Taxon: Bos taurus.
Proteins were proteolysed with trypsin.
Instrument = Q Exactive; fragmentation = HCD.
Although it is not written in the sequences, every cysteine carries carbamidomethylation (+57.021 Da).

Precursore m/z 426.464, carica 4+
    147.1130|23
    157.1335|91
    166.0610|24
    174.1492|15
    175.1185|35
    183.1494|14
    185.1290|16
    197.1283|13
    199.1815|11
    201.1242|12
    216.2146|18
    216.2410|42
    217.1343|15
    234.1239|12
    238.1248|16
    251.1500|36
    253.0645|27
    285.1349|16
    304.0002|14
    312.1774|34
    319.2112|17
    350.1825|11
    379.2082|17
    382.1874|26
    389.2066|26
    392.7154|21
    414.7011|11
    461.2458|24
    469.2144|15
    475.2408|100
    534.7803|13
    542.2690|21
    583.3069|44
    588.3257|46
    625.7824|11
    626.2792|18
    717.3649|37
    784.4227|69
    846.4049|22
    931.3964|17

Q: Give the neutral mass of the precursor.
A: 1701.827 Da [(m/z − 1.00728) × 4].

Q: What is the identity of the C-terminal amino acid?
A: Arginine (R).

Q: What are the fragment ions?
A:
y1 +R: 175.1185
y2 +H: 312.1774
y3 +Y: 475.2408
y3 2+: 238.1248
y4 +I: 588.3257
y5 +E: 717.3649
y6 +E: 846.4049
y10 3+: 469.2144
b2 +AI: 185.1290
y5-H2O 2+: 350.1825
y6-H2O 2+: 414.7011
y9-H2O 2+: 625.7824
y9-NH3 2+: 626.2792
a2: 157.1335
int(IH): 251.1500
int(IHQ): 379.2082
int(IHQY): 542.2690

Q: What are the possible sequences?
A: AIIHQYMEEIYHR
Conf.: 99%

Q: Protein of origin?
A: Squalene synthase (FDFT1, Q32KR6), residues 336 to 348.

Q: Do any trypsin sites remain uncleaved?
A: Zero.